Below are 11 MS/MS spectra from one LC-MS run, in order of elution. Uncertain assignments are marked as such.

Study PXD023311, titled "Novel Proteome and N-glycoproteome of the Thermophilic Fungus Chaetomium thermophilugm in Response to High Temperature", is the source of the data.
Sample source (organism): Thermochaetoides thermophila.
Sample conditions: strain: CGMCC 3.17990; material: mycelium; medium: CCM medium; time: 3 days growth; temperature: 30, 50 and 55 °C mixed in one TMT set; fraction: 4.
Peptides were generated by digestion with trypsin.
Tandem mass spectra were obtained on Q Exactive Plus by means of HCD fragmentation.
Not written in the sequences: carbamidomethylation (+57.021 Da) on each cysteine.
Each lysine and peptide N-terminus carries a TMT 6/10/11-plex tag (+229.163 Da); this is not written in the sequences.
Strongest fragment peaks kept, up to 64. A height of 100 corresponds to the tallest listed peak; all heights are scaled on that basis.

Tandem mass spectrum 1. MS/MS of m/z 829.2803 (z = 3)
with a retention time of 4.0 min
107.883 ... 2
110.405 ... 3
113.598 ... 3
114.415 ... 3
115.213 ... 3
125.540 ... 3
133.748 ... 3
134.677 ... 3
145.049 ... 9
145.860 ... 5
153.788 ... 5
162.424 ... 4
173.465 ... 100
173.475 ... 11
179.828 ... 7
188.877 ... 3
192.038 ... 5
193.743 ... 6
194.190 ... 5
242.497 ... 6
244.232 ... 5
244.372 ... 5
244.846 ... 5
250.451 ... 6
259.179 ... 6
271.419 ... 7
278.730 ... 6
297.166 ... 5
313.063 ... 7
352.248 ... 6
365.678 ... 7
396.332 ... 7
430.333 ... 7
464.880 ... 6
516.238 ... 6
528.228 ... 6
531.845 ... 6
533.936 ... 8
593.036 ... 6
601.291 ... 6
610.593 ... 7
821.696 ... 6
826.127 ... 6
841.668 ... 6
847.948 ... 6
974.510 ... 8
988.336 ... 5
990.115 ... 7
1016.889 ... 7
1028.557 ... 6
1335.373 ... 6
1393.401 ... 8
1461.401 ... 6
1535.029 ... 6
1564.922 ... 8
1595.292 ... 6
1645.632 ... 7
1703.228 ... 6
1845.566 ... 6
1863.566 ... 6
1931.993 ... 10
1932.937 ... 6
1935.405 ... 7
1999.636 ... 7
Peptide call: none found

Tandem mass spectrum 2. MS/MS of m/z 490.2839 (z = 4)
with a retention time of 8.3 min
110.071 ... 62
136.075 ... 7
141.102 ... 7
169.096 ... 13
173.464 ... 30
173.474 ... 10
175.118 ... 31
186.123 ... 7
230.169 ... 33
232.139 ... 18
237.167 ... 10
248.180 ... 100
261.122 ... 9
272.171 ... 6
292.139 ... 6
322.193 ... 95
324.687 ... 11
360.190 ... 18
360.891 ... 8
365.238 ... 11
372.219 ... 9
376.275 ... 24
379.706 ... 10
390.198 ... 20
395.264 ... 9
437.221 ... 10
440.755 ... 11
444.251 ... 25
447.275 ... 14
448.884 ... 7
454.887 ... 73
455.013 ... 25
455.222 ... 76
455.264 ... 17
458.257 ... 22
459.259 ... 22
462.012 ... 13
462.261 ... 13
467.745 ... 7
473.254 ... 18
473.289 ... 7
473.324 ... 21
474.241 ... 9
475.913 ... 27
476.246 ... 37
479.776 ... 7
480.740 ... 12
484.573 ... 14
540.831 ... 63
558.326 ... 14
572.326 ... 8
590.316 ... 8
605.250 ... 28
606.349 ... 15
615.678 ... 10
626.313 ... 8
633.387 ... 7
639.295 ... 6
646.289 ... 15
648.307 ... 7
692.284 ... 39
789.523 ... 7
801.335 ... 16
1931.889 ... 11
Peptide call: none found

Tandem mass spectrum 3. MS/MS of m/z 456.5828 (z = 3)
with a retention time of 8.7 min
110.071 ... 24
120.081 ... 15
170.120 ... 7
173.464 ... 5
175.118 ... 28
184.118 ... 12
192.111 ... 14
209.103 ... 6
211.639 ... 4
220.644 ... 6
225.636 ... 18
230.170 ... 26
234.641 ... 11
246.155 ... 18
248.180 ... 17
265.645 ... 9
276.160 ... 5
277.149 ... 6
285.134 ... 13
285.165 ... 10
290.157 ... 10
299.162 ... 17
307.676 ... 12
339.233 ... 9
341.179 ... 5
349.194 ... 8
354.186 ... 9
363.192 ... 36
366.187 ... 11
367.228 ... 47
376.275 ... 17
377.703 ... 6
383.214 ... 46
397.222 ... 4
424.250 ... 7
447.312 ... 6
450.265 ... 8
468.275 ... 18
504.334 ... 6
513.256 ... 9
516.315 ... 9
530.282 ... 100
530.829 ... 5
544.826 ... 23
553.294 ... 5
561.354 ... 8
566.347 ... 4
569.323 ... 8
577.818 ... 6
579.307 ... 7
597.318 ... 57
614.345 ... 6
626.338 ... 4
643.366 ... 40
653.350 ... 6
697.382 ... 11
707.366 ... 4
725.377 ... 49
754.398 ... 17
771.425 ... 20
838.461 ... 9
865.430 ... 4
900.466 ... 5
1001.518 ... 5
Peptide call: HTEQIFHAR
P(correct): 90%
Lower-ranked matches: n/a
Modifications: only the fixed ones; Chemical formula: C58[13C]4H95N18[15N]O16; Bond coverage: 8 of 8; Stretches of unproven order: none
What each peak is: 110.071 [imm H] | 120.081 [imm F] | 175.118 [y_1] | 184.118 [b_1++] | 192.111 [y_3++] | 209.103 [internal-HA] | 225.636 [b_2-H2O++] | 230.170 [whole tag] | 234.641 [b_2++] | 246.155 [y_2] | 265.645 [y_4++] | 285.134 [internal-FH] | 290.157 [b_3-H2O++] | 299.162 [b_3++] | 339.233 [a_1] | 354.186 [b_4-H2O++] | 363.192 [b_4++] | 366.187 [y_3-NH3] | 367.228 [b_1] | 377.703 [y_6-NH3++] | 383.214 [y_3] | 450.265 [b_2-H2O] | 468.275 [b_2] | 513.256 [y_4-NH3] | 530.282 [y_4] | 569.323 [a_3] | 579.307 [b_3-H2O] | 597.318 [b_3] | 626.338 [y_5-NH3] | 643.366 [y_5] | 697.382 [a_4] | 707.366 [b_4-H2O] | 725.377 [b_4] | 754.398 [y_6-NH3] | 771.425 [y_6] | 838.461 [b_5] | 900.466 [y_7] | 1001.518 [y_8]

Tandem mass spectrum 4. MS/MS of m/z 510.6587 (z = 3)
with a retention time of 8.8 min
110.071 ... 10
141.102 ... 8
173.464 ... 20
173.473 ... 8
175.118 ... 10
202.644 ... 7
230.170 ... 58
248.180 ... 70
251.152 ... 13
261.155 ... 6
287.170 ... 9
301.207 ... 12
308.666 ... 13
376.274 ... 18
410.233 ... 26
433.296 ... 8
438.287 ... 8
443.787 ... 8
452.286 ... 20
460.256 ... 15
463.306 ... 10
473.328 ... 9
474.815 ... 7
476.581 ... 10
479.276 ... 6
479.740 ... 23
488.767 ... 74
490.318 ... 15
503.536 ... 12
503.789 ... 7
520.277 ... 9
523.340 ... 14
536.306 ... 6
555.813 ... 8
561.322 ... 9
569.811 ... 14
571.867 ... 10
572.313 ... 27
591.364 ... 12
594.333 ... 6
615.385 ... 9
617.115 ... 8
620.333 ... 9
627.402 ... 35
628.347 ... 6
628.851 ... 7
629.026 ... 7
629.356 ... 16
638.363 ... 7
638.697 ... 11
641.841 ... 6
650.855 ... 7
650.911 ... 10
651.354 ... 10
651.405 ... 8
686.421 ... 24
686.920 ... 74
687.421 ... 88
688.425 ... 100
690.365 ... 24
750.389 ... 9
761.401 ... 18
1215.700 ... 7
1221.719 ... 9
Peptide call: ASASKPGPK
P(correct): 75%
Lower-ranked matches: n/a
What each peak is: 230.170 [whole tag] | 301.207 [b_1] | 376.274 [y_1] | 452.286 [b_5++] | 473.328 [y_2] | 571.867 [y_7++] | 615.385 [y_8++] | 627.402 [y_4]

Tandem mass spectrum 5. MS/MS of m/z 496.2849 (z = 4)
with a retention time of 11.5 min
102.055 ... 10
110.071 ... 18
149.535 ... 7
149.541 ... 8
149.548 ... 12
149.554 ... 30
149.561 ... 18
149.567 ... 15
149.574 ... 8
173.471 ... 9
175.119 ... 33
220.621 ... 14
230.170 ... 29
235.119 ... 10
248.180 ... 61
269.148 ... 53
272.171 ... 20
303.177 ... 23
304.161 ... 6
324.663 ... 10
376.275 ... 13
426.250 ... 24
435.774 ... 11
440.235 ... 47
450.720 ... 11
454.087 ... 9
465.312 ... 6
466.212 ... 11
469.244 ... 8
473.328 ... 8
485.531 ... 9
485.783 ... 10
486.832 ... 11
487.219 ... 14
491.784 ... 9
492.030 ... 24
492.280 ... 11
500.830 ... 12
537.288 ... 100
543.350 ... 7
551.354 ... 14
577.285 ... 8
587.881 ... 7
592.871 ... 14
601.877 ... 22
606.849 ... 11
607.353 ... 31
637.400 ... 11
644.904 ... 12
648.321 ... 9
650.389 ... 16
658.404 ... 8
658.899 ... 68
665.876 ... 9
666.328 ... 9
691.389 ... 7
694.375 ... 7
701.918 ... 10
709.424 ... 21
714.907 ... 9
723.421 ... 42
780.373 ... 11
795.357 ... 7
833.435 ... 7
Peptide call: no reliable match

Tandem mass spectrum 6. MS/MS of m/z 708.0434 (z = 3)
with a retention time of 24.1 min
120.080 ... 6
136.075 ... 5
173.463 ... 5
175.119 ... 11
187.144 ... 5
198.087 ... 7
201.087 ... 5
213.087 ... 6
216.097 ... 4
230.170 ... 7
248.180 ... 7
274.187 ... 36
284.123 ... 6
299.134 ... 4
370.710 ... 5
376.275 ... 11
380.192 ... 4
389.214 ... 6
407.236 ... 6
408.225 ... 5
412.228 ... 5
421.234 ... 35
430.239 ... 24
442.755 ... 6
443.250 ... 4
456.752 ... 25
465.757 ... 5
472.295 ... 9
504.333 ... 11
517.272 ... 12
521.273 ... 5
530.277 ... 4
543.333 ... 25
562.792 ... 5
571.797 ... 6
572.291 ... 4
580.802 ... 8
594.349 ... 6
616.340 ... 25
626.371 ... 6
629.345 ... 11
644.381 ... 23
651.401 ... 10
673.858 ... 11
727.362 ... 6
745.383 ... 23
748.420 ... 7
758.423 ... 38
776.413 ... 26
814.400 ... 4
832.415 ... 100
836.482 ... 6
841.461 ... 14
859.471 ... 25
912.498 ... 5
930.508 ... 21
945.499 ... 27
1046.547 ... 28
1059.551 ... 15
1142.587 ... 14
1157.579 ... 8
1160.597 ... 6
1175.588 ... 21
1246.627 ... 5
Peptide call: GPSSAFPPGGAMGQFGAK
P(correct): 75%
Lower-ranked matches: n/a
What each peak is: 120.080 [imm F] | 230.170 [whole tag] | 376.275 [y_1] | 504.333 [y_3] | 629.345 [b_5] | 651.401 [y_4] | 673.858 [y_12++] | 748.420 [a_6] | 776.413 [b_6] | 836.482 [y_6]

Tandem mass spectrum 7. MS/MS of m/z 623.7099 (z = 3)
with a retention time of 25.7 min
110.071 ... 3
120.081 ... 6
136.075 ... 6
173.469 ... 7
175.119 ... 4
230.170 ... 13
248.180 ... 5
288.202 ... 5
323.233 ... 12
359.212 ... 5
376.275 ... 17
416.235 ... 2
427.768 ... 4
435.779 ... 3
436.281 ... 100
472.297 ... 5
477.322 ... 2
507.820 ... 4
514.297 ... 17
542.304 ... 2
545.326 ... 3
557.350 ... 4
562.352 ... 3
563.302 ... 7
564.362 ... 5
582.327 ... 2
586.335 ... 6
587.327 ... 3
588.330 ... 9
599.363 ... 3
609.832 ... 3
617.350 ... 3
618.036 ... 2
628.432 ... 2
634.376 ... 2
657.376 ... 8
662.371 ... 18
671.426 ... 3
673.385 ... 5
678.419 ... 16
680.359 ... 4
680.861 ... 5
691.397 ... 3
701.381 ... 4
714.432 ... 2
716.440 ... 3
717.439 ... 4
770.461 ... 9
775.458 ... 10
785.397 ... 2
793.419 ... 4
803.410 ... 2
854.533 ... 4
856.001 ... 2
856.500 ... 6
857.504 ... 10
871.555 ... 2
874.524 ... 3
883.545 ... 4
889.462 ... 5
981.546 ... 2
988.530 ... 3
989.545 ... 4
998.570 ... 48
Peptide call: ELNALIDPELRK
P(correct): 95%
Lower-ranked matches: n/a
Modifications: only the fixed ones; Chemical formula: C78[13C]8H147N19[15N]2O24; Bond coverage: 9 of 11; Stretches of unproven order: P8-E9, L10-R11
What each peak is: 230.170 [whole tag] | 323.233 [y_3++] | 359.212 [b_1] | 376.275 [y_1] | 427.768 [y_5-NH3++] | 436.281 [y_5++] | 472.297 [b_2] | 586.335 [b_3] | 618.036 [parent-NH3+++] | 628.432 [y_3-NH3] | 657.376 [b_4] | 770.461 [b_5] | 854.533 [y_5-NH3] | 871.555 [y_5] | 883.545 [b_6] | 981.546 [b_7-NH3] | 998.570 [b_7]

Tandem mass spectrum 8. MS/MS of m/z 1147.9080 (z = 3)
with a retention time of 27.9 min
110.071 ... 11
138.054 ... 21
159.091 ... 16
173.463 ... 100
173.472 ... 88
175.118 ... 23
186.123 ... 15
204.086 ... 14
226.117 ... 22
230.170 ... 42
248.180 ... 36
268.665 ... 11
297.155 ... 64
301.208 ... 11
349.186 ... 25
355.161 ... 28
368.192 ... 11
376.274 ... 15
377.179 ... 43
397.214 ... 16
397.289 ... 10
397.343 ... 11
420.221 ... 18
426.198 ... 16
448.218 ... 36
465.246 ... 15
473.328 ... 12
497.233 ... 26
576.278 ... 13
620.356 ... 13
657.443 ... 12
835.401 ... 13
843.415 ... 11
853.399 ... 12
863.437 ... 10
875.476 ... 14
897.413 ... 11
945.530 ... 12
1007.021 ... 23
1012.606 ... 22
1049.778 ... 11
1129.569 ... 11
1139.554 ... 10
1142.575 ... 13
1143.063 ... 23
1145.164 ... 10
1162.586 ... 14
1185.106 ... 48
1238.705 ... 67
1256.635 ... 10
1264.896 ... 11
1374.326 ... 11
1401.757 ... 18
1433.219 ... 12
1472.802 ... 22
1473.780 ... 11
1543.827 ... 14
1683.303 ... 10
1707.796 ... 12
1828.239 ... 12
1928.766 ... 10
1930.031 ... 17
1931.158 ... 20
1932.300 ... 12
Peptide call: no confident match

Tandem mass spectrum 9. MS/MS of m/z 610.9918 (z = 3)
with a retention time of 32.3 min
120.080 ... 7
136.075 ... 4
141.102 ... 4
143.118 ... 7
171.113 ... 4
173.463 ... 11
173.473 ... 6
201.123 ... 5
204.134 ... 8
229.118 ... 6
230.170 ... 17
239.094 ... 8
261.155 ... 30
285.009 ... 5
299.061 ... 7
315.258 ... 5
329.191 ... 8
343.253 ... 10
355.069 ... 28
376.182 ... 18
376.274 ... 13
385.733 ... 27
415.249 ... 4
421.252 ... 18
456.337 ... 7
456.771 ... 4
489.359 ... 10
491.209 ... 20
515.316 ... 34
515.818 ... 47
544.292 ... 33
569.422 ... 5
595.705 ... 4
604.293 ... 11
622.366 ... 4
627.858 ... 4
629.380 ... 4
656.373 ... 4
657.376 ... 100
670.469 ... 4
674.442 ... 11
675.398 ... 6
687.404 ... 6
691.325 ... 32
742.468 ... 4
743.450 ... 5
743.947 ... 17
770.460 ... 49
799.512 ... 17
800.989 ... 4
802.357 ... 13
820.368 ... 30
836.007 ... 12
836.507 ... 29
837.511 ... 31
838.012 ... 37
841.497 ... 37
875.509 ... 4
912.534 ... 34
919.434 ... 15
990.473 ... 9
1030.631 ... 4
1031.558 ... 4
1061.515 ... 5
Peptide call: not identified

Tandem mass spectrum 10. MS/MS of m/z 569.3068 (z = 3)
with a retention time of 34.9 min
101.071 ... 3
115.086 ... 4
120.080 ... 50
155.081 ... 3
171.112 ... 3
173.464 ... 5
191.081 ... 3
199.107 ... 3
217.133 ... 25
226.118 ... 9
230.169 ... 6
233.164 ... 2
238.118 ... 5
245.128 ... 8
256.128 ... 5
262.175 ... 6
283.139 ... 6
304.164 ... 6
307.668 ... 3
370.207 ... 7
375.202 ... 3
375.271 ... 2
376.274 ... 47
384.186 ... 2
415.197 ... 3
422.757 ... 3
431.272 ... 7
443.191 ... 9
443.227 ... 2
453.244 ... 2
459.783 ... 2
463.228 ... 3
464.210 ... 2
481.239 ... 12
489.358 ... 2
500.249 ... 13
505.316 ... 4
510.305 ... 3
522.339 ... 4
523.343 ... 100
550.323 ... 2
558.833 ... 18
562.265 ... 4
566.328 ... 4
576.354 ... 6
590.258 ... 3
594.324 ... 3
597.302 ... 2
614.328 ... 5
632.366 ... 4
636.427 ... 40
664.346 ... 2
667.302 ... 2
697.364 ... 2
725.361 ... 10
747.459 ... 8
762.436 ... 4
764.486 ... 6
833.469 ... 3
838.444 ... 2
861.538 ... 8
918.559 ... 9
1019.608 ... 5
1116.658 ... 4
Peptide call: unassigned

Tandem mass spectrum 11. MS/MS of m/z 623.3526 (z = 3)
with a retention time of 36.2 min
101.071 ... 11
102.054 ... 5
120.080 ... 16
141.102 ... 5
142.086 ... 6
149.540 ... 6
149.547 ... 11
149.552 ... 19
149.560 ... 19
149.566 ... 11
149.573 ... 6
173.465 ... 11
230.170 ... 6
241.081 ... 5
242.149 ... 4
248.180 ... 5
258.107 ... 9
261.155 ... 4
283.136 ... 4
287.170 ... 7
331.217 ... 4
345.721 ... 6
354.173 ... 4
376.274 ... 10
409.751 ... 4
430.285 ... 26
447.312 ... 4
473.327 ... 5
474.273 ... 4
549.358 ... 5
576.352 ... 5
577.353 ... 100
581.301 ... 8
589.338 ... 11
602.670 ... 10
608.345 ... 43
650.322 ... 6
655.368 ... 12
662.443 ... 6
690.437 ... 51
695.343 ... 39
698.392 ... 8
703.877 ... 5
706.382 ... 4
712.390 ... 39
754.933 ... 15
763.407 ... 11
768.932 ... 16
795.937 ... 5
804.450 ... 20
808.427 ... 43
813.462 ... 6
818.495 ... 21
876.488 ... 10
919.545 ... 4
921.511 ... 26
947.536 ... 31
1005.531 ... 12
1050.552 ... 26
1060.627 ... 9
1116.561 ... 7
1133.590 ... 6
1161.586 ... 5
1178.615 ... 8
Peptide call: unassigned